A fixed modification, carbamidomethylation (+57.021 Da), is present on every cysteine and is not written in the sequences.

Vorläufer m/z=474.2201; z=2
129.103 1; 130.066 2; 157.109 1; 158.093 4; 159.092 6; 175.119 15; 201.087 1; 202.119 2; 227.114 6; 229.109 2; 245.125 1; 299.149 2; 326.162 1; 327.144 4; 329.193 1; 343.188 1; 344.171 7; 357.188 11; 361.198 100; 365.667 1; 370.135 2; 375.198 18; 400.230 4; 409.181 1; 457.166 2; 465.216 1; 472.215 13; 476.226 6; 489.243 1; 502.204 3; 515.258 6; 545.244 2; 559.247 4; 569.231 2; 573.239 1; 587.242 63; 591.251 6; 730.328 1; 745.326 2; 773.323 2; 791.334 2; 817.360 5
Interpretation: FLNNFDR with a sodium ion in place of a proton (+21.982 Da); the site is not settled [45%]
Ion assignments:
- b3, 375.198
- y1, 175.119
- b4-NH3, 472.215
- b3-H2O, 357.188
- y1-NH3, 158.093
- b6, 773.323
- a6, 745.326
- precursor-H2O^2+, 465.216
- b4, 489.243
- y4, 573.239
- y1-H2O, 157.109

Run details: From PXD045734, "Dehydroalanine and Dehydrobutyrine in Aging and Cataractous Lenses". Sample origin: Homo sapiens. The sample: material: lens fiber cells; extract: urea-insoluble fraction. Enzyme: trypsin. Data were collected with HCD fragmentation on Q Exactive.